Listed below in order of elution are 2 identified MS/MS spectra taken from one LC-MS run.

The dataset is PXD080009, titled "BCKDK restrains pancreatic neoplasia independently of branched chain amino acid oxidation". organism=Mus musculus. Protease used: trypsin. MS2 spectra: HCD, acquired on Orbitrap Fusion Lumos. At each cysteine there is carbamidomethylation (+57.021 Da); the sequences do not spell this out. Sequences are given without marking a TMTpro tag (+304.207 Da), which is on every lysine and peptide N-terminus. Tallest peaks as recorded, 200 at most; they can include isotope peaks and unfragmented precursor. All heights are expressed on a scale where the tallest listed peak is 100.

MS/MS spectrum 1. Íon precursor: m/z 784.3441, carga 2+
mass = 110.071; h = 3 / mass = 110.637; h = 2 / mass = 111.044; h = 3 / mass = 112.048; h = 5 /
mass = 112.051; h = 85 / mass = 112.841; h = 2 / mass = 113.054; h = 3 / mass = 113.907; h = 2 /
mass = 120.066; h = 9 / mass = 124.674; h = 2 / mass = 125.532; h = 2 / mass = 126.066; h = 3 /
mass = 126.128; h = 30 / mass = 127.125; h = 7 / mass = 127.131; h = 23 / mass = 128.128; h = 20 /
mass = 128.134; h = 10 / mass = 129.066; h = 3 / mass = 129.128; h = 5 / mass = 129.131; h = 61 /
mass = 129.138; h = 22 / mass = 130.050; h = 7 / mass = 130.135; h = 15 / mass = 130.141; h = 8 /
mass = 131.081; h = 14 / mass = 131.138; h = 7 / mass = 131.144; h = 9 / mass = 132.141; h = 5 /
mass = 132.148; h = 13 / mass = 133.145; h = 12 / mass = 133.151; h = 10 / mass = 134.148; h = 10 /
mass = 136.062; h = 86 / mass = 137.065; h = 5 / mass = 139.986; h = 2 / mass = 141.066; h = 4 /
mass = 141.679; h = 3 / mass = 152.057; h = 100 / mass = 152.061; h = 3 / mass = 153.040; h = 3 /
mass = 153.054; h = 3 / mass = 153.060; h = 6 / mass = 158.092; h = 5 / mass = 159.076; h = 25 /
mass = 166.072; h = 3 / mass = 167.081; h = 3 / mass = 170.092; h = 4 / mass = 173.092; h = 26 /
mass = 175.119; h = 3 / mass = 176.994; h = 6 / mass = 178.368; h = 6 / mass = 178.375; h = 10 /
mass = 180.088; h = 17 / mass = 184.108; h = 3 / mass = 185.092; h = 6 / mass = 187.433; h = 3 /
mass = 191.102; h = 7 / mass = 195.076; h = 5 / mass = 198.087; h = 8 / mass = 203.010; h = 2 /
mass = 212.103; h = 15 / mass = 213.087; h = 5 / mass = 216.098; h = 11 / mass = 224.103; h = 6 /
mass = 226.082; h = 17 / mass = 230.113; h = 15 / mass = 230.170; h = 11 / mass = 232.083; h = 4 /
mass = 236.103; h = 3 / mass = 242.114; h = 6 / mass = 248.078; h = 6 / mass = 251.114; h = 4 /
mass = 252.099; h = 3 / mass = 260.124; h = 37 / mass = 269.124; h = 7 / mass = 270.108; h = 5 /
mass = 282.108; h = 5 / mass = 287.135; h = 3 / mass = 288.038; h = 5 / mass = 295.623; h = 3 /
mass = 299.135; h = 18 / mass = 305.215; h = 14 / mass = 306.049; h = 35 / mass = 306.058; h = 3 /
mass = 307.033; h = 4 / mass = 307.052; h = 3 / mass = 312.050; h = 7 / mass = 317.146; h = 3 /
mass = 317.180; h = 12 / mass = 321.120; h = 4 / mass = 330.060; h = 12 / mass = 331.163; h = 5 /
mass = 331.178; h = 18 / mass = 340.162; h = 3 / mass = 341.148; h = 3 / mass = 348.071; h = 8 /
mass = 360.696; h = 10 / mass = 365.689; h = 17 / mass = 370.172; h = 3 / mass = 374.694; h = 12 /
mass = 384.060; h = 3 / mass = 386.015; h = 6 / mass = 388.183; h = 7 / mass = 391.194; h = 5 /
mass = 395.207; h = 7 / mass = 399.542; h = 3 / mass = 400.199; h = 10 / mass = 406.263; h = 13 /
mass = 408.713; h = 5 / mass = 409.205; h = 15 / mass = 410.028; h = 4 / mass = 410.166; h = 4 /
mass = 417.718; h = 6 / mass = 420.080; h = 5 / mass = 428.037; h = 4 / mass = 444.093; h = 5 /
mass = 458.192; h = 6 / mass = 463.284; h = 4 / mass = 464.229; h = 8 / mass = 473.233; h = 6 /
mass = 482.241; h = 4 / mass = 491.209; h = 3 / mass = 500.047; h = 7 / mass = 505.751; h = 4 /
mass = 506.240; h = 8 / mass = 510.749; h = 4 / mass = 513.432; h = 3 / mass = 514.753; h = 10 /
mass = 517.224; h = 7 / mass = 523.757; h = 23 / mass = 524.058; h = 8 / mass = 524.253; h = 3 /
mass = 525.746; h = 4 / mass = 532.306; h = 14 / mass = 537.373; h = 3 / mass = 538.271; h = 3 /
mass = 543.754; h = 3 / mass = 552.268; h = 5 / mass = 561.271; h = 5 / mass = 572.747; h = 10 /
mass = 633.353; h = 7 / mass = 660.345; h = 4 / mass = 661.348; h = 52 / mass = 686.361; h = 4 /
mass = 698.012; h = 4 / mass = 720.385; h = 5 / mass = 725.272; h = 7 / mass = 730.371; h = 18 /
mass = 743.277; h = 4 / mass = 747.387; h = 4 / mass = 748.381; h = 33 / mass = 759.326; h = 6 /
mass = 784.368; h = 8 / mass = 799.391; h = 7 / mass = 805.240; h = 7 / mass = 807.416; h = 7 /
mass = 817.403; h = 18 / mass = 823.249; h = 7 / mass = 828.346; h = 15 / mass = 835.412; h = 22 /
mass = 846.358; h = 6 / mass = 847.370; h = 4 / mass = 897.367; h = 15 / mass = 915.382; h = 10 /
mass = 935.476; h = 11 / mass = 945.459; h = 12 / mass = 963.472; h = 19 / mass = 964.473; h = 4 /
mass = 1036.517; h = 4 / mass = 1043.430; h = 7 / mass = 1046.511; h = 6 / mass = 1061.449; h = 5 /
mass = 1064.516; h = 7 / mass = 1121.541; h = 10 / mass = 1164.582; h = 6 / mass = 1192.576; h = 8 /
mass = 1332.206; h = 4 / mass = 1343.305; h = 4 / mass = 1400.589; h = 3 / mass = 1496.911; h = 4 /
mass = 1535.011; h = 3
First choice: TGS(+79.97)ESSQTGASAT 99%
Modified residues: phosphorylation on S3
Share of listed intensity explained: 39%
Ions assigned: 129.131 (tag reporter); 661.348 (b4-H3PO4); 260.124 (y3-H2O); 748.381 (b5-H3PO4); 126.128 (tag reporter); 173.092 (y2-H2O); 127.131 (tag reporter); 835.412 (b6-H3PO4); 129.138 (tag reporter); 128.128 (tag reporter); 963.472 (b7-H3PO4); 299.135 (internal SQT-H2O); 130.135 (tag reporter); 230.113 (internal TGA); 828.346 (b5-H2O); 212.103 (internal TGA-H2O); 532.306 (b3-H3PO4); 305.215 (tag ion); 406.263 (b1); 132.148 (tag reporter); 133.145 (tag reporter); 216.098 (internal GAS); 1121.541 (b9-H3PO4); 133.151 (tag reporter); 128.134 (tag reporter); 915.382 (b6-H2O); 134.148 (tag reporter); 120.066 (y1); 131.144 (tag reporter); 198.087 (internal GAS-H2O); 130.141 (tag reporter); 1192.576 (b10-H3PO4); 131.138 (tag reporter); 191.102 (y2); 127.125 (tag reporter); 269.124 (internal QTG-H2O); 1064.516 (b8-H3PO4); 388.183 (y5-H2O); 1043.430 (b7-H2O); 846.358 (b5); 759.326 (b4); 331.163 (y4-H2O); 132.141 (tag reporter); 1061.449 (b7); 129.128 (tag reporter); 463.284 (b2); 964.473 (b7-H3PO4 isotope); 287.135 (internal QTG); 317.146 (internal SQT)

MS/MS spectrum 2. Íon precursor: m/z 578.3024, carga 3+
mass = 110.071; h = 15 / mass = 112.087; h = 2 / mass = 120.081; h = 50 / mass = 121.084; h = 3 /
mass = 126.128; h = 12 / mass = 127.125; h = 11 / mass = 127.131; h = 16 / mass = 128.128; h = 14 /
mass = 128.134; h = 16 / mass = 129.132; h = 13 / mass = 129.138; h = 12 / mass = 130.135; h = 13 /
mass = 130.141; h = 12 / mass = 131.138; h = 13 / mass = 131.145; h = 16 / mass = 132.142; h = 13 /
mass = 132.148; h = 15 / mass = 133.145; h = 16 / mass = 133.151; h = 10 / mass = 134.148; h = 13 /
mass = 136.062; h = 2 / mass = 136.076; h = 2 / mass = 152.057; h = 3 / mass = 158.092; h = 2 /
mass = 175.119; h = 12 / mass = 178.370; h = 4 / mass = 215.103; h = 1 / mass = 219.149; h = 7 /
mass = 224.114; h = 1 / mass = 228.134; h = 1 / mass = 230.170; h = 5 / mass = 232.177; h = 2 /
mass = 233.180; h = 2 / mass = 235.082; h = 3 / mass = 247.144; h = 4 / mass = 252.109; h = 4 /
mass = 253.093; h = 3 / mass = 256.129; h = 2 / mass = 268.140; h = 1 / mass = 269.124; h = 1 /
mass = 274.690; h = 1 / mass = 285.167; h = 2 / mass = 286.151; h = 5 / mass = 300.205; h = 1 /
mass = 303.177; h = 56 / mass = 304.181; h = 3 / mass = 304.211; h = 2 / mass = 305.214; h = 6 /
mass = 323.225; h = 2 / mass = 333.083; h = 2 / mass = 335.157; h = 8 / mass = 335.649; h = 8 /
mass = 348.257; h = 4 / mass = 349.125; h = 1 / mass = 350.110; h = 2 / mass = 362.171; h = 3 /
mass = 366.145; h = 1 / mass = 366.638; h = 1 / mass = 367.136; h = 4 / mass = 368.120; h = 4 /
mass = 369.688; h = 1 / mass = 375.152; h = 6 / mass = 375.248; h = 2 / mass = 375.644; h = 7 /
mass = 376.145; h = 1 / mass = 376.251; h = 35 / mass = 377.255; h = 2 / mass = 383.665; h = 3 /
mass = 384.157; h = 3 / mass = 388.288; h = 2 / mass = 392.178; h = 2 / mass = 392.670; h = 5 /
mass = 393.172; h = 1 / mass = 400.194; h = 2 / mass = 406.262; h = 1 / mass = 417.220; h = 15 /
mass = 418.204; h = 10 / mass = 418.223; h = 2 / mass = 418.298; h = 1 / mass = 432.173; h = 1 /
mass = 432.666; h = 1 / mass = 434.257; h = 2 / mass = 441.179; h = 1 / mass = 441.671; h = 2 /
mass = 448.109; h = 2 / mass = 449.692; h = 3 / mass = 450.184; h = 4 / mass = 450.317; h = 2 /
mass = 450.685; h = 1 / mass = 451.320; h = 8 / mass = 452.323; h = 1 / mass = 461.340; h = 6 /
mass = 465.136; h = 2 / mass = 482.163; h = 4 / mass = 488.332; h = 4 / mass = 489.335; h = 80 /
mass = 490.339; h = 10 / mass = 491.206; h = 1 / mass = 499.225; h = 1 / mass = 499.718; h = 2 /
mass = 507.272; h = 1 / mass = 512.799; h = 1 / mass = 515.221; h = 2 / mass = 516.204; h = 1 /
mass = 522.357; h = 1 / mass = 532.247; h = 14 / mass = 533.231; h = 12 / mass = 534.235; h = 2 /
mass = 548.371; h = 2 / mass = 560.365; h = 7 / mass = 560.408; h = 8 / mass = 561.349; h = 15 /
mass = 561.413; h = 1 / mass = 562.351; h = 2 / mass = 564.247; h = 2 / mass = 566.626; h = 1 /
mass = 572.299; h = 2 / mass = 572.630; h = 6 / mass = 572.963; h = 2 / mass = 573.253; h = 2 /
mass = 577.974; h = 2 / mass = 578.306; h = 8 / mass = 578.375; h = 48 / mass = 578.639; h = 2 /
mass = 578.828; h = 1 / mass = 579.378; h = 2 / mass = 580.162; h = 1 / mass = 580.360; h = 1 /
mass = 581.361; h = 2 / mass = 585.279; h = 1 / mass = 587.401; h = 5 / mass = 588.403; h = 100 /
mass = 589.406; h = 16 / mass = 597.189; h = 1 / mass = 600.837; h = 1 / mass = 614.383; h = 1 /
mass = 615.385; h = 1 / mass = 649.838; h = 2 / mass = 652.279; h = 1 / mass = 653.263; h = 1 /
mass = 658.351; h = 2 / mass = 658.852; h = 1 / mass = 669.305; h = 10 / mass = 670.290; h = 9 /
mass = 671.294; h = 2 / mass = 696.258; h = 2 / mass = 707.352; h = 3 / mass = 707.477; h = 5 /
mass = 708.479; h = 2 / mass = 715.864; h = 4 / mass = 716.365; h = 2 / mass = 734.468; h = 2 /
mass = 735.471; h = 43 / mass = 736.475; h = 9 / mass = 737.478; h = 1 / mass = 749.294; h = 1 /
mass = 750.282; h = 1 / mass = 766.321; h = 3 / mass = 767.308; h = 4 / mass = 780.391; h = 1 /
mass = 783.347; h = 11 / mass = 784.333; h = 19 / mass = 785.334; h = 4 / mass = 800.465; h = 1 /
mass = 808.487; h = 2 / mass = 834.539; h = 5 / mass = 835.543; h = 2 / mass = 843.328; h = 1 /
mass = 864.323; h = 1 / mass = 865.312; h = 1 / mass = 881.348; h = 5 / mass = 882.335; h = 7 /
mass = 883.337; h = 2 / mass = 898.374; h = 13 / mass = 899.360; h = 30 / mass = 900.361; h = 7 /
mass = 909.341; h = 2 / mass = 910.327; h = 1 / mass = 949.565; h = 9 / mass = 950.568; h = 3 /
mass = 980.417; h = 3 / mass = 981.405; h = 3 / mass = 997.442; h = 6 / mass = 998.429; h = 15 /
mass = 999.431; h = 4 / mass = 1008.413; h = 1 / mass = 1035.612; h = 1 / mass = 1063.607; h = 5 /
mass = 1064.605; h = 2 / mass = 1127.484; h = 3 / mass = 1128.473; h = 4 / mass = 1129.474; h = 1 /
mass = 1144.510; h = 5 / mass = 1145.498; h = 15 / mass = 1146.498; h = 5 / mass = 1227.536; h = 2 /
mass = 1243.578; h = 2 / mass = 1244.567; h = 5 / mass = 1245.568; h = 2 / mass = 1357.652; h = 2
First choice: ALVFVDNHDN(+0.98)QR 99%
Modified residues: deamidation on N10
Share of listed intensity explained: 77%
Ions assigned: 588.403 (b3); 489.335 (b2); 303.177 (y2); 120.081 (imm(F)); 735.471 (b4); 376.251 (b1); 899.360 (y7); 784.333 (y6); 589.406 (b3 isotope); 133.145 (tag reporter); 127.131 (tag reporter); 128.134 (tag reporter); 131.145 (tag reporter); 1145.498 (y9); 132.148 (tag reporter); 110.071 (imm(H)); 998.429 (y8); 128.128 (tag reporter); 132.142 (tag reporter); 134.148 (tag reporter); 129.132 (tag reporter); 131.138 (tag reporter); 130.135 (tag reporter); 129.138 (tag reporter); 533.231 (y4); 130.141 (tag reporter); 126.128 (tag reporter); 175.119 (y1); 127.125 (tag reporter); 490.339 (b2 isotope); 418.204 (y3); 133.151 (tag reporter); 736.475 (b4 isotope); 670.290 (y5); 949.565 (b6); 560.408 (a3); 578.306 (precursor+++); 335.649 (y5++); 219.149 (internal VF-CO); 882.335 (y7-NH3); 900.361 (y7 isotope); 305.214 (tag ion); 461.340 (a2); 572.630 (precursor-NH3+++); 1146.498 (y9 isotope); 1244.567 (y10); 881.348 (y7-H2O); 707.477 (a4); 392.670 (y6++); 1063.607 (b7); 286.151 (y2-NH3); 834.539 (b5); 715.864 (b10++); 252.109 (internal NH); 785.334 (y6 isotope); 482.163 (internal DNHD); 999.431 (y8 isotope); 247.144 (internal VF); 1128.473 (y9-NH3); 348.257 (a1); 367.136 (internal DNH); 368.120 (internal HDN(+0.98)); 450.184 (y7++); 767.308 (y6-NH3); 981.405 (y8-NH3); 362.171 (internal FVD); 383.665 (y6-H2O++); 950.568 (b6 isotope); 1127.484 (y9-H2O); 304.181 (y2 isotope); 707.352 (b10-NH3++); 980.417 (y8-H2O); 253.093 (internal HD); 384.157 (y6-NH3++); 121.084 (imm(F) isotope); 766.321 (y6-H2O); 572.299 (precursor-H2O+++); 285.167 (y2-H2O); 441.671 (y7-NH3++); 716.365 (b10++ isotope); 573.253 (y9++); 1357.652 (y11); 377.255 (b1 isotope); 499.718 (y8++); 400.194 (y3-H2O); 649.838 (b9-NH3++); 578.639 (precursor+++ isotope); 1064.605 (b7 isotope); 658.351 (b9++); 1227.536 (y10-NH3); 1245.568 (y10 isotope); 564.247 (y9-H2O++); 158.092 (y1-NH3); 708.479 (a4 isotope); 572.963 (precursor-NH3+++ isotope); 515.221 (y4-H2O); 883.337 (y7-NH3 isotope); 671.294 (y5 isotope); 534.235 (y4 isotope); 835.543 (b5 isotope); 112.087 (imm(R-NH3)); 652.279 (y5-H2O); 653.263 (y5-NH3); 450.685 (y7++ isotope); 658.852 (b9++ isotope); 491.206 (y8-NH3++); 215.103 (internal VD); 224.114 (internal NH-CO); 441.179 (y7-H2O++); 393.172 (y6++ isotope); 516.204 (y4-NH3); 1129.474 (y9-NH3 isotope); 561.413 (a3 isotope); 1035.612 (a7); 737.478 (b4 2nd isotope); 600.837 (b8++)